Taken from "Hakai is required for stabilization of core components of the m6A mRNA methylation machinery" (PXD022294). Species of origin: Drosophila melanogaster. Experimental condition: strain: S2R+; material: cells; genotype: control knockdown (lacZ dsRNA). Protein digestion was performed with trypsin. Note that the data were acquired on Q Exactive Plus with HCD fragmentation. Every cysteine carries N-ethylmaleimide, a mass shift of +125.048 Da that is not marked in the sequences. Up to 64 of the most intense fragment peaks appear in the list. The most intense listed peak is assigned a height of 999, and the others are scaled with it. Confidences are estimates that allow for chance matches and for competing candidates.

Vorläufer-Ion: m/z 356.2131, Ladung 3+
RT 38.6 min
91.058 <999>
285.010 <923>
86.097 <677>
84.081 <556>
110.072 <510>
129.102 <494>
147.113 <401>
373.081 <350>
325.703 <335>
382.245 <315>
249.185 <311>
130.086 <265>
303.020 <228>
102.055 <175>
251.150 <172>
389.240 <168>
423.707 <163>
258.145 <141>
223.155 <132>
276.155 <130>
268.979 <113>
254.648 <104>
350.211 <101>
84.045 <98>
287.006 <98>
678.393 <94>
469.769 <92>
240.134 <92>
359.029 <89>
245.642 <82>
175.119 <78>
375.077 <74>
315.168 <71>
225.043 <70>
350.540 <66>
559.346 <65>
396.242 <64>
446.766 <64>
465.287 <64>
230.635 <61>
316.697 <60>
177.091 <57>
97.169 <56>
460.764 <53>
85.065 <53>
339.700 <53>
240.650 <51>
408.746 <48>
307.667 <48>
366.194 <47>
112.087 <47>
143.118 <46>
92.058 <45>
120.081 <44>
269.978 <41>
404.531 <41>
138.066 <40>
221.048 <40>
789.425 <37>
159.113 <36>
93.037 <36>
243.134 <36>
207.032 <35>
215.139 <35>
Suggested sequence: HLKEGLIEK 0.99
Mods: none; Molecular formula: C48H83N13O14; Calculated mass: 1065.6182 Da; Mass error: -0.7 ppm; Backbone bonds with an ion: 6 of 8; From protein: Spectrin alpha chain (alpha-Spec, P13395); Position in protein: 1483-1491; Organism: Drosophila melanogaster
Peak labels: y(1) (147.113); y(2) (276.155); y(3) (389.240); y(5) (559.346); y(7)^2+ (408.746); y(8)^2+ (465.287); b(2) (251.150); b(4)^2+ (254.648); b(6) (678.393); b(6)^2+ (339.700); b(7)^2+ (396.242); b(8)^2+ (460.764); y(1)-H2O (129.102); y(1)-NH3 (130.086); y(2)-H2O (258.145); b(4)-H2O^2+ (245.642); a(2) (223.155); prec-H2O^3+ (350.211); prec-NH3^3+ (350.540); KEG internal (315.168); immonium E-H2O (84.045); immonium K-NH3 (84.081); immonium L/I (86.097); immonium E (102.055); immonium H (110.072)